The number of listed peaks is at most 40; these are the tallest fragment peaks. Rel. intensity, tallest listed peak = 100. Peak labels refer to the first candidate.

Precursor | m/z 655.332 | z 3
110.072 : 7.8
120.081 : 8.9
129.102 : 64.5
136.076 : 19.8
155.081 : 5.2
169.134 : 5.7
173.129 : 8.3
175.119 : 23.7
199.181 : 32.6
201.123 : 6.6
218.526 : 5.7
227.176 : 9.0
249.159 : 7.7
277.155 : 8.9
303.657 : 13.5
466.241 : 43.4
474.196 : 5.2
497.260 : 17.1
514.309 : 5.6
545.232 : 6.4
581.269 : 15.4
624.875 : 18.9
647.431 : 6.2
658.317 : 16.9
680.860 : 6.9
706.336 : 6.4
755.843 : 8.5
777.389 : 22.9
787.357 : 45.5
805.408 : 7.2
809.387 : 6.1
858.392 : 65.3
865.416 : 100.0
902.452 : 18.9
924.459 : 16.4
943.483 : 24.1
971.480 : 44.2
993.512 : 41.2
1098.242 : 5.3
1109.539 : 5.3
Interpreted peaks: {"y8": 865.42, "b8": 858.39, "b7": 787.36, "b9": 971.48, "y4": 466.24, "y9": 993.51, "a9": 943.48, "y1": 175.12, "y9(2+)": 497.26, "b6": 658.32, "y5": 581.27, "imm F": 120.08, "b5": 545.23, "b4": 474.20}
Sequences that fit:
- SRDDALEAIKGNLDGFSR [high]
Molecular formula: C82H134N26O30
Share of listed intensity explained: 58%
Bond coverage: 10 of 17
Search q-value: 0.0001
Measured neutral mass: 1962.974 Da
Order not fixed by the main ion series: S1-D4, G11-L13, G15-S17

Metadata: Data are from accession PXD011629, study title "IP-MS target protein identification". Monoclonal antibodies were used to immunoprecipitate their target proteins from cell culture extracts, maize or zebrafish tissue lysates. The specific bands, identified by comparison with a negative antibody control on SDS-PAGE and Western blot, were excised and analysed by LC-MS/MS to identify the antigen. The sample: material: SDS-PAGE gel band of immunoprecipitate; treatment: immunoprecipitation with monoclonal antibody; extract: antibody pull-down, in-gel digest. Peptides were produced with trypsin as the protease. Ions fragmented via HCD.